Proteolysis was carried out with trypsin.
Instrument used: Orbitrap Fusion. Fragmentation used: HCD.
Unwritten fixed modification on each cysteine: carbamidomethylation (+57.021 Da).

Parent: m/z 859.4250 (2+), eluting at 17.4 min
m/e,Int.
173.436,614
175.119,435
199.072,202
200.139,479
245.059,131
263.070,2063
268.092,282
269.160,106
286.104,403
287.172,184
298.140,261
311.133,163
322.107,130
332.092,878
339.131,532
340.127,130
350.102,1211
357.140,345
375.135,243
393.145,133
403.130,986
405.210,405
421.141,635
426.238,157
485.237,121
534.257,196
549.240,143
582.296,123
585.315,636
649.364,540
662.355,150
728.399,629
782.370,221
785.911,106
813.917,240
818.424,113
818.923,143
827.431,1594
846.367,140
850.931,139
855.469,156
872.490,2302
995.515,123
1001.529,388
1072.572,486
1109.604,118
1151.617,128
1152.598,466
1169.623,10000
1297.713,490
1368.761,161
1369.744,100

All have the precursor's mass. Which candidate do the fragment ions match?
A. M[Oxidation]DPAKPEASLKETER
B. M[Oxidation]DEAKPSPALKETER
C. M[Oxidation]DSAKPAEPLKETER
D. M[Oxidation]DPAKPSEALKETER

M[Oxidation]DSAKPAEPLKETER (C).

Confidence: 0.99
Peak assignments:
- y1, 175.119
- y3, 405.210
- y4, 534.257
- y5, 662.355
- y7, 872.490
- y8, 1001.529
- y9, 1072.572
- y10, 1169.623
- y10^2+, 585.315
- y11, 1297.713
- y11^2+, 649.364
- y12, 1368.761
- y13^2+, 728.399
- y14^2+, 785.911
- b2, 263.070
- b3, 350.102
- b4, 421.141
- b5, 549.240
- b8, 846.367
- y7-NH3, 855.469
- y10-H2O, 1151.617
- y10-NH3, 1152.598
- b2-CH4SO, 199.072
- b2-H2O, 245.059
- b3-CH4SO, 286.104
- b3-H2O, 332.092
- b4-CH4SO, 357.140
- b4-H2O, 403.130
- b5-CH4SO, 485.237
- b8-CH4SO, 782.370
- a3, 322.107
- a4, 393.145
- prec-CH4SO^2+, 827.431
- prec-NH3^2+, 850.931
- internal AK, 200.139
- internal SAK-H2O, 269.160
- internal SAK, 287.172
- internal PAE, 298.140
- internal KPAE, 426.238